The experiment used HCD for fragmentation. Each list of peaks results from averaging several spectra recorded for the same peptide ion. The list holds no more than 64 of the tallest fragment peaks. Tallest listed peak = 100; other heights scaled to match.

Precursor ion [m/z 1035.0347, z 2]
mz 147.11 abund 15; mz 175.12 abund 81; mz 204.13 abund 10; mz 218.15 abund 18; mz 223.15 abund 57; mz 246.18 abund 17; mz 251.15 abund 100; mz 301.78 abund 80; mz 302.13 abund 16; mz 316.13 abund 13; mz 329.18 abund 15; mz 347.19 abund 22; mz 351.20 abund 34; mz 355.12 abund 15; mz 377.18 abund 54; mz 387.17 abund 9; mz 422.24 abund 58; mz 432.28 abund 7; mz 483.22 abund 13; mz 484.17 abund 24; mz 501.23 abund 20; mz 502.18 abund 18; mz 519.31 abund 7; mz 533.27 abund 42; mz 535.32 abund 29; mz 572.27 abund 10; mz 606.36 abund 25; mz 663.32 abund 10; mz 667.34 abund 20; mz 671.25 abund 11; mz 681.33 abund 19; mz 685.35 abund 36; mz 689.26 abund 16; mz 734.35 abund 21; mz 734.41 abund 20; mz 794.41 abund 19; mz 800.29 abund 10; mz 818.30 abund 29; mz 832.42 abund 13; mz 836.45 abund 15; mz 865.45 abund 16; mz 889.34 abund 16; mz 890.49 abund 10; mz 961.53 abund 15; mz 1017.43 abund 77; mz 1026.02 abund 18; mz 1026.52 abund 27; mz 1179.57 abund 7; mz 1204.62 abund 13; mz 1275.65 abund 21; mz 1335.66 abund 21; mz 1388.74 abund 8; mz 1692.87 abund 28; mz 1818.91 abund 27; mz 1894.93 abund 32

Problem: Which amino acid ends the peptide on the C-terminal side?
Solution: K, lysine.

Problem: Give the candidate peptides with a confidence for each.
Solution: HLSSQQLANEAGVSQSSVVK
Match confidence: very strong

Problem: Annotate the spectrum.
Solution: y1+ (147.11), y2+ (246.18), y4+ (432.28), y5+ (519.31), y7+ (734.41), y9+ (890.49), y10+ (961.53), y12+ (1204.62), y13+ (1275.65), y14+ (1388.74), y18+ (1818.91), b2+ (251.15), b6+ (681.33), b7+ (794.41), b8+ (865.45), b11+ (1179.57), b13+ (1335.66), b6-H2O+ (663.32), a2+ (223.15), prec-H2O++ (1026.02), prec-NH3++ (1026.52)

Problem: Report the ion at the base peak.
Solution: What appears at m/z 251.15 is b2+, namely the first 2 residues (HL), charge 1+.

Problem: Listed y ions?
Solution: y1, y2, y4, y5, y7, y9, y10, y12, y13, y14 and y18.